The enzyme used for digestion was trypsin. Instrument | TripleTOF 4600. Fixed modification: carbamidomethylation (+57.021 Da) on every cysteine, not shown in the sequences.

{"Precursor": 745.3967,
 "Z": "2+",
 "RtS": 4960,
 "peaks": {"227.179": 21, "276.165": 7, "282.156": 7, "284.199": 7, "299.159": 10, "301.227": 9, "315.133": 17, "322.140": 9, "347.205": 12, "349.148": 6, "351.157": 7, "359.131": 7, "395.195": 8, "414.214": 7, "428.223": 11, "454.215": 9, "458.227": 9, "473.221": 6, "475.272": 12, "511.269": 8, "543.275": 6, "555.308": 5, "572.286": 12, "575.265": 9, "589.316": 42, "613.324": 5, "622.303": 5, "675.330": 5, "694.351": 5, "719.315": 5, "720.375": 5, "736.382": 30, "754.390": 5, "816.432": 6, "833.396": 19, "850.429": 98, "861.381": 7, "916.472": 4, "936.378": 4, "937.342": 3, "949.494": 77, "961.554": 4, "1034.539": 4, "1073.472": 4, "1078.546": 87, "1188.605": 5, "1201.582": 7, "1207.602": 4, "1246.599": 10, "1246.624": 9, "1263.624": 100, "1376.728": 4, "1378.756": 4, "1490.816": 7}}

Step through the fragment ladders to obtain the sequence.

Neutral mass 1488.779 Da (precursor m/z 745.3967, 2+).

Beginning at water plus a proton (19.018), read the y ions from the C-terminus:
y2 276.165: +257.147 = a gap that could be E + K, or R + T
y3 347.205: +71.040 = A
y4 475.272: +128.067 = Q
y5 589.316: +114.044 = N
y6 736.382: +147.066 = F
y7 850.429: +114.047 = N
y8 949.494: +99.065 = V
y9 1078.546: +129.052 = E
y11 1263.624: +185.078 = a gap that could be A + N, or G + Q
y12 1376.728: +113.104 = L/I
Remainder from the last y ion to MH+: 113.06 = L/I

Reading from the N-terminal end, the b series starts at a proton (1.007):
b2 227.179: +226.172 = perhaps L/I + L/I
b3 284.199: +57.020 = G

Given the precursor mass, the b ion at 284.199 and the y ion at 1078.546 break bonds that are 128.05 apart: Q

Result: LLGQEVNFNQA<gap 257.147>, incomplete where a mass is shown. Mass does not tell L from I, so L stands for either.

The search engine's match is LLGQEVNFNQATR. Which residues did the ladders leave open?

257.147 Da is TR, whose residues add up to 257.149.
Total: 1488.768 Da calculated, 1488.779 Da from the precursor.

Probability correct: 0.99
Fragment assignments: 276.165 is y2, 347.205 is y3, 475.272 is y4, 589.316 is y5, 736.382 is y6, 850.429 is y7, 949.494 is y8, 1078.546 is y9, 1263.624 is y11, 1376.728 is y12, 227.179 is b2, 284.199 is b3, 572.286 is y5-NH3, 833.396 is y7-NH3, 1188.605 is y10-H2O, 1246.599 is y11-NH3, 315.133 is int. GQE, 428.223 is int. LGQE